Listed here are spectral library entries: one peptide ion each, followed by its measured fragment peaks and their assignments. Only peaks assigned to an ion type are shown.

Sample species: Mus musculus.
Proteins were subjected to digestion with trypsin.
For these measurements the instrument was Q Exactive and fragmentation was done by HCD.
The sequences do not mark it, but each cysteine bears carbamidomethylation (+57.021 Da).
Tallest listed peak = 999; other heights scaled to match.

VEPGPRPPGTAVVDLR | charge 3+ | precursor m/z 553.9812
155.083 <86> [int(PG)]; 159.077 <61> [int(GT)]; 171.150 <457> [int(VV-CO)]; 175.119 <166> [y1]; 199.144 <170> [int(VV)]
201.124 <565> [a2]; 229.118 <325> [b2]; 288.203 <793> [y2]; 477.943 <357> [y14 3+]; 502.301 <151> [y4]
601.378 <94> [y5]; 639.366 <133> [y12 2+]; 667.885 <163> [y13 2+]; 672.395 <60> [y6]; 716.409 <999> [y14 2+]
Certainty: 99%